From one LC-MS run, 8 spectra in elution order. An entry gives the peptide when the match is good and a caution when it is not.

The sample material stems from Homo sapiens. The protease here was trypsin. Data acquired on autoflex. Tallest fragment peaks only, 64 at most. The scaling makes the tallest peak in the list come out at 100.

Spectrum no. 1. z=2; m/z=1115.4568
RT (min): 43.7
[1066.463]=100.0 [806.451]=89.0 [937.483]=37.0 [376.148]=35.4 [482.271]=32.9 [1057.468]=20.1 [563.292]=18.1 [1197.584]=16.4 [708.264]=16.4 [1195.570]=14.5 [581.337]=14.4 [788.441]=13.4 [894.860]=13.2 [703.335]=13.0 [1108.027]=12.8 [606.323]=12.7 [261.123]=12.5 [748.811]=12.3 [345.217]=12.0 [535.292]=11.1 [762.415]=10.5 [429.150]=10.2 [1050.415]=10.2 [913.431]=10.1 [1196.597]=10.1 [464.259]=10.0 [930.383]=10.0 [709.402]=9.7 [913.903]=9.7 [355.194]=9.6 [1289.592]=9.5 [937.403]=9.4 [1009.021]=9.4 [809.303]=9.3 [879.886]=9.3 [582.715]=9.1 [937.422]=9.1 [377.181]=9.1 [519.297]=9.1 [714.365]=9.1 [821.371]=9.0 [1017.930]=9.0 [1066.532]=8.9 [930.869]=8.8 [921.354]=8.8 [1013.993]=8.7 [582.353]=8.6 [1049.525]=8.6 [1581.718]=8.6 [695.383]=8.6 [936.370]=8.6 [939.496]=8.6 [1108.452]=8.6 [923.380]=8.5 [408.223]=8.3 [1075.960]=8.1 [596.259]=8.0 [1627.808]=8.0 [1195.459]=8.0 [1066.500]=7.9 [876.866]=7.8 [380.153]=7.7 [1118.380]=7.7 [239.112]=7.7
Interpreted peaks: prec-H3PO4++ 1066.463, y7 806.451, y8 937.483, b3 376.148, y4 482.271, internal PQVHT 563.292, y10 1195.570, y5 581.337, y7-H2O 788.441, b2 261.123, y3 345.217, y4-H2O 464.259, y6 709.402, y17-H3PO4++ 1017.930, y9 1066.532, y9-NH3 1049.525, b10-H3PO4 1195.459, internal HT 239.112
Sequence: PYDFS(ph)DTEEEMPQVHTPK
Confidence in the match: 0.75
Other candidates: PYDFSDT(ph)EEEMPQVHTPK - 0.20
The site of the modification is ambiguous.

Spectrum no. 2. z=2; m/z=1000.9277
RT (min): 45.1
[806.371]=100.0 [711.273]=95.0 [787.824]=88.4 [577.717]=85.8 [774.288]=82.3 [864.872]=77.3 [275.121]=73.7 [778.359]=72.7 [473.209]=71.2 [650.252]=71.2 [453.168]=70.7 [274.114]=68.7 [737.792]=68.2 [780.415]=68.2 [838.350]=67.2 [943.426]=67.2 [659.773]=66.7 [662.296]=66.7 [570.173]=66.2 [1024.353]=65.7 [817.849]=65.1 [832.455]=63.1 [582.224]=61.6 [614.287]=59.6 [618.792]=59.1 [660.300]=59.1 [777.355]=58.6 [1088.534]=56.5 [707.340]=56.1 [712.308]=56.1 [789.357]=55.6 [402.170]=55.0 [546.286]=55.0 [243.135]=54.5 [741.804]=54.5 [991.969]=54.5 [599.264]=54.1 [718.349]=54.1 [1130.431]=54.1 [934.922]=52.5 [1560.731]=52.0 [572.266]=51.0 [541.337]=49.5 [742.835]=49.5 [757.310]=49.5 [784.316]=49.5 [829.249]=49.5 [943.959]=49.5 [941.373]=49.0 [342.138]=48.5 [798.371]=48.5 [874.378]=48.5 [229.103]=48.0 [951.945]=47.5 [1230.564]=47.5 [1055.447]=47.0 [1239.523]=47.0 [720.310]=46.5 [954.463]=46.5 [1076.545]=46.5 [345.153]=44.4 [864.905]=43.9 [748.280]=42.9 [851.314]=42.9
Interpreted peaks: b4 473.209, b2 274.114, b9-NH3 1024.353, y9 1088.534, y2-NH3 243.135, b6-H3PO4 599.264, y6 718.349, prec-H3PO4++ 951.945, b3 345.153
Sequence: SWAQGS(ph)SEQELHYASLQ
Confidence in the match: 0.35
Other candidates: SWAQGSS(ph)EQELHYASLQ - 0.15
The site of the modification is ambiguous.

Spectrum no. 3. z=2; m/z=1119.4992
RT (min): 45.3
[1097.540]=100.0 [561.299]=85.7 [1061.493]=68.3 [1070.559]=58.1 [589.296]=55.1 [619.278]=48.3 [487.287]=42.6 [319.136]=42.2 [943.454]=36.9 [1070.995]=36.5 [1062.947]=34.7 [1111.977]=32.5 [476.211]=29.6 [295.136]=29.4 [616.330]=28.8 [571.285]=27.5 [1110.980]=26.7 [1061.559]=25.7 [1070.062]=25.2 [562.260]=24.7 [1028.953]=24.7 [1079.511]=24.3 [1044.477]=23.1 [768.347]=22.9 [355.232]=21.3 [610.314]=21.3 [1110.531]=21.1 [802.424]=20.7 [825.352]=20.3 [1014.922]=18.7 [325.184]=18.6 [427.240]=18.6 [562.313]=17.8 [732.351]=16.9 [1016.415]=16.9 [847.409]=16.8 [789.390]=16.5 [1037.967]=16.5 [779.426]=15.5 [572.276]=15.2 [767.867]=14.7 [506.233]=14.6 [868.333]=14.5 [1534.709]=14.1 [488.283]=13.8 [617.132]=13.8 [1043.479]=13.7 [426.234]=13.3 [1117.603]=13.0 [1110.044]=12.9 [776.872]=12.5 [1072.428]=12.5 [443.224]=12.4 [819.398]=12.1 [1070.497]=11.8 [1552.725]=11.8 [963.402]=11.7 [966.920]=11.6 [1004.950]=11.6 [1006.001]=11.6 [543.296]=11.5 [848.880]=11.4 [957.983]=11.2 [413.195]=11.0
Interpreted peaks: y12 1097.540, a5 561.299, b5 589.296, y6 619.278, y2 319.136, y10 943.454, y21++ 1062.947, internal PNTY 476.211, b5-H2O 571.285, prec-NH3++ 1110.980, y5 562.260, b21++ 1028.953, y12-H2O 1079.511, y17++ 825.352, b3 325.184, y7 732.351, y8 789.390, b5-NH3 572.276, b10-H3PO4 1043.479, b4 426.234, prec-H3PO4++ 1070.497
Sequence: LPNTYPNSSS(ph)PGPGGLGGSVHY
Confidence in the match: 0.65
Other candidates: LPNTYPNSS(ph)SPGPGGLGGSVHY - 0.20; LPNTYPNS(ph)SSPGPGGLGGSVHY - 0.15
The site of the modification is ambiguous.

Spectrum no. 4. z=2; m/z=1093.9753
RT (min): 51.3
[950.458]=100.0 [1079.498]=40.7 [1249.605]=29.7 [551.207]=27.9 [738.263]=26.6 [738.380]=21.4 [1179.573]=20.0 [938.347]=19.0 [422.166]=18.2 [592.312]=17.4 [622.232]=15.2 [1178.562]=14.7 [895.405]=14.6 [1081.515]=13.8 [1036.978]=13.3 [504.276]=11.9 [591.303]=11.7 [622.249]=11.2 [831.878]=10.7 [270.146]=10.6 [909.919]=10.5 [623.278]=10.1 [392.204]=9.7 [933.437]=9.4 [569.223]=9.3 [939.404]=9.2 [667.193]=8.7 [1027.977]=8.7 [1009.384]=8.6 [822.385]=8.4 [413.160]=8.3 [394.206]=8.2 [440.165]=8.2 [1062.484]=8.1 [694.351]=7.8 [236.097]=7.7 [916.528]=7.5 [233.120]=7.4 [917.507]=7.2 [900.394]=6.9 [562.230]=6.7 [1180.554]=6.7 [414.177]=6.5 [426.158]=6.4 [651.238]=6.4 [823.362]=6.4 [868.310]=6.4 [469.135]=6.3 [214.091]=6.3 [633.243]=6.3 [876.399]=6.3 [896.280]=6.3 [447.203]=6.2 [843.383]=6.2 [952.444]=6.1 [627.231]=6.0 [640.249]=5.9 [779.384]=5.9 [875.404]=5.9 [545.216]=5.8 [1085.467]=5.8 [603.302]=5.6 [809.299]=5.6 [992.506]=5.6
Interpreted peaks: y8 950.458, y9 1079.498, y11 1249.605, b7 738.263, y6 738.380, y10 iso1 1179.573, b9 938.347, y10 1178.562, y4 504.276, y5 591.303, y8-NH3 933.437, b10 1009.384, y15-H2O++ 822.385, y9-NH3 1062.484, prec-NH3++ 1085.467, b8 809.299
Sequence: ASLSS(ph)PDAEAVEPDFSSIER
Confidence in the match: 0.70
Other candidates: ASLS(ph)SPDAEAVEPDFSSIER - 0.15
The site of the modification is ambiguous.

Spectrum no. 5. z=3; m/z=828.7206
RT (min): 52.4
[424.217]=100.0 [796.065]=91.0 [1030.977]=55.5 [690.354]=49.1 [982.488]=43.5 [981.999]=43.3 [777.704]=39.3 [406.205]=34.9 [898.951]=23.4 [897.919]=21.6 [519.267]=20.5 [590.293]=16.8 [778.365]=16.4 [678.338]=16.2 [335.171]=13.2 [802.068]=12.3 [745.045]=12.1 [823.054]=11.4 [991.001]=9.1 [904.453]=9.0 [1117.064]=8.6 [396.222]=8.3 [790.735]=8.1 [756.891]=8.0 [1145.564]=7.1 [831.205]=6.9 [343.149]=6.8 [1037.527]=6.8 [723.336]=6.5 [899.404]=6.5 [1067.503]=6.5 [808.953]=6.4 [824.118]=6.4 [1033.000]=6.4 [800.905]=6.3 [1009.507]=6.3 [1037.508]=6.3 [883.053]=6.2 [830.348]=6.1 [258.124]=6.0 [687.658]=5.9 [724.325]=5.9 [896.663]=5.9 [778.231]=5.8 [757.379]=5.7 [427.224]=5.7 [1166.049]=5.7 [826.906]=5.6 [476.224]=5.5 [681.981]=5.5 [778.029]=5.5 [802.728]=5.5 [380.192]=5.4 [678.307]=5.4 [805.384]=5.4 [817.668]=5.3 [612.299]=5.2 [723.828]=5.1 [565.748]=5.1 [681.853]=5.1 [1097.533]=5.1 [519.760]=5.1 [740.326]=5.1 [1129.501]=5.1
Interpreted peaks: b5 424.217, prec-H3PO4+++ 796.065, y18++ 1030.977, y6 690.354, y18-H3PO4++ 981.999, b5-H2O 406.205, y16++ 898.951, b17++ 897.919, b7-H3PO4 590.293, y12++ 678.338, b4-H2O 335.171, prec-NH3+++ 823.054, y8 904.453, a5 396.222, internal WA 258.124, y7 805.384, b11 1129.501
Sequence: PGPTAPS(ph)PTSRPPWAVDPAFAER
Confidence in the match: 0.90

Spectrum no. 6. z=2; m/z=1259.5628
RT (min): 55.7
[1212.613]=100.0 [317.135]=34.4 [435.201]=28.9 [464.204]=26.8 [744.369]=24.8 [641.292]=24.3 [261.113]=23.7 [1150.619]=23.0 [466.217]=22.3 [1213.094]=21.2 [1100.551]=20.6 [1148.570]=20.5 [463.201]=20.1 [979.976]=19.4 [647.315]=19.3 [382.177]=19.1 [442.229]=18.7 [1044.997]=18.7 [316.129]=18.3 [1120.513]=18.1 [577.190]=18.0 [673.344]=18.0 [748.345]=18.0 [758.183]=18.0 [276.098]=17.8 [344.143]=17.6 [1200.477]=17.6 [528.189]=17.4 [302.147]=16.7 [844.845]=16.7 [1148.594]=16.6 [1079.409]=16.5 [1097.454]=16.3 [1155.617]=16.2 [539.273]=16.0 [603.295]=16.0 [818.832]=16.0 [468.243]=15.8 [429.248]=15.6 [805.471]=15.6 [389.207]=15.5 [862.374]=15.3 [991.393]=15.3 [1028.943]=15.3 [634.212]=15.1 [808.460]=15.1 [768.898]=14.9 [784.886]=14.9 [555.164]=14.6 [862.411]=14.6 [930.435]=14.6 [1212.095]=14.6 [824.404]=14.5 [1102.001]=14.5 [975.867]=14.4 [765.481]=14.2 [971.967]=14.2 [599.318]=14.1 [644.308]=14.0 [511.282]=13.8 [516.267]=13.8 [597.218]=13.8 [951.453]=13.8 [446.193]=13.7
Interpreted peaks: no ion series assigned
Sequence: unidentified

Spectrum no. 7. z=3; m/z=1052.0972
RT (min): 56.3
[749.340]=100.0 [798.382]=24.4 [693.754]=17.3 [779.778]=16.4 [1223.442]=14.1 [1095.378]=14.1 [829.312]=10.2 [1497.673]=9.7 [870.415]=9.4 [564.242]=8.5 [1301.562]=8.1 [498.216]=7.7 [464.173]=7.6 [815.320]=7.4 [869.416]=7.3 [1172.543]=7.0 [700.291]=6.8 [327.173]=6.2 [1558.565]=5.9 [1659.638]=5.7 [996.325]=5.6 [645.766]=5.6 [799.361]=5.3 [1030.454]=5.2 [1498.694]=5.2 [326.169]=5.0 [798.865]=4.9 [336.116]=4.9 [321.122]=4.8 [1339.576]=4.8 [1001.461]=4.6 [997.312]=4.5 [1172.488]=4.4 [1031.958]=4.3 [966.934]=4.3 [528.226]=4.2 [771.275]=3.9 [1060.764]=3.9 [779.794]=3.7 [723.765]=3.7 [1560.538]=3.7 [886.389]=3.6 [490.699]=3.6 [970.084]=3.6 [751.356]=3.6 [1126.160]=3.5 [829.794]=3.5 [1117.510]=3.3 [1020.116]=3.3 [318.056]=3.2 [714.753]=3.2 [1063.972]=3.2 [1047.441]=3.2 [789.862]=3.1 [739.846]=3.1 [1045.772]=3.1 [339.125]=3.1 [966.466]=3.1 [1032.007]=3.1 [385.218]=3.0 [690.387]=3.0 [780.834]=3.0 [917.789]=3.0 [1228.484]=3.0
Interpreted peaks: y13++ 749.340, y6 798.382, b11 1223.442, b10 1095.378, y13 1497.673, y11 1301.562, internal PVEN(deam)G 498.216, internal QYGD 464.173, y7 869.416, b14 1558.565, b9 996.325, y14++ iso1 799.361, y18++ 1030.454, internal PVE 326.169, y14++ 798.865, internal YGD 336.116, y10 1172.488, b5 528.226, y14-H2O++ 789.862
Sequence: SPVDES(ph)GDEVQYGDVPVEN(deam)GMAPFFEMK
Confidence in the match: 0.85

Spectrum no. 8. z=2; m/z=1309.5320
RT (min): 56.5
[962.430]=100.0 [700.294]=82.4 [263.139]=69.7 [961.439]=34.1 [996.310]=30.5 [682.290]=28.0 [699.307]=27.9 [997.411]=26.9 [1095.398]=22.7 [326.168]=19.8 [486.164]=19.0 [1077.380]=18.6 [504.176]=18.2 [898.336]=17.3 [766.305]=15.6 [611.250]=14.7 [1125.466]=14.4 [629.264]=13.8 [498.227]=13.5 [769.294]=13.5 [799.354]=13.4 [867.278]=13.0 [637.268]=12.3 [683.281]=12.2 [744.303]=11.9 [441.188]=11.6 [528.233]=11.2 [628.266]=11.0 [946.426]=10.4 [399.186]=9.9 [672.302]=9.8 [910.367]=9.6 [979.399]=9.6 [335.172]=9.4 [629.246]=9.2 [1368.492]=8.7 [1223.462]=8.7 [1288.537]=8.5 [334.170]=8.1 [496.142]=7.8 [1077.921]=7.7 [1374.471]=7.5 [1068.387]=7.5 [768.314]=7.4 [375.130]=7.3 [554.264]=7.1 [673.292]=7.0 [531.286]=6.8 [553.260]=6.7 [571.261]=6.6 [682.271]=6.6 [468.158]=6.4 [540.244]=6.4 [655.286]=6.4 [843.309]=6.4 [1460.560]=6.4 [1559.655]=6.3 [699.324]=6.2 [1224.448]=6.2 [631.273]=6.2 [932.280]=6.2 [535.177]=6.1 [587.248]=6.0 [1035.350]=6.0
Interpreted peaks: y2 263.139, y9 961.439, b9 996.310, b10-H3PO4 997.411, b10 1095.398, internal PVE 326.168, b10-H2O 1077.380, b9-H3PO4 898.336, b11-H3PO4 1125.466, b8-H3PO4 769.294, b8 867.278, b5 528.233, b4 399.186, b12-H2O 1368.492, b11 1223.462, b12-H3PO4 1288.537, y3 334.170, b14-H3PO4 1460.560, b15-H3PO4 1559.655
Sequence: SPVDES(ph)GDEVQYGDVPVENGMAPF
Confidence in the match: 0.85